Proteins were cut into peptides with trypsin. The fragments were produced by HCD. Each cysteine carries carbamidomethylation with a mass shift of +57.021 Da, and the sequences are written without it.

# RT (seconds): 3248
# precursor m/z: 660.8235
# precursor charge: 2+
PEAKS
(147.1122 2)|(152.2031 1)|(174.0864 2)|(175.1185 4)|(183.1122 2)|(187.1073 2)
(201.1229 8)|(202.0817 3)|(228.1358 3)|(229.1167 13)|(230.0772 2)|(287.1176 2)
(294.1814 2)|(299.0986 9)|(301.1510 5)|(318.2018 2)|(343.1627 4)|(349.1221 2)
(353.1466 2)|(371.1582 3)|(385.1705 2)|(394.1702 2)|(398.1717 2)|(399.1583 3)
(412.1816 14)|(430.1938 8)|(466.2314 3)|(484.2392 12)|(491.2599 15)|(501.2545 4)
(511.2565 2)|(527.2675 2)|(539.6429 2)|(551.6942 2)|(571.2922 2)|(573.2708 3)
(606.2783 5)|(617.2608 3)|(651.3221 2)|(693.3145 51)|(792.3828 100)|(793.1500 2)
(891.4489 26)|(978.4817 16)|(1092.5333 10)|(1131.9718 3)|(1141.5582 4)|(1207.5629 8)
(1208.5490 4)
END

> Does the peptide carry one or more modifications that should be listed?
No reportable modification.

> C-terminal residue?
Arginine (R)

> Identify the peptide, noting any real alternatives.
{"LDNSVVSDNTTR": "99%"}

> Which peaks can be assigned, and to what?
y1 +R: 175.1185
y4 +NTT: 491.2599
y5 +D: 606.2783
y6 +S: 693.3145
y7 +V: 792.3828
y8 +V: 891.4489
y9 +S: 978.4817
y10 +N: 1092.5333
y11 +D: 1207.5629
b2 +LD: 229.1167
b3 +N: 343.1627
b4 +S: 430.1938
b4-H2O: 412.1816
b5-H2O: 511.2565
a2: 201.1229
int NS-CO: 174.0864
int SV: 187.1073
int NS: 202.0817
int DN: 230.0772
int NSV: 301.1510

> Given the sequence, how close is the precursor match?
The error is +0.5 ppm relative to the theoretical m/z of 660.8231.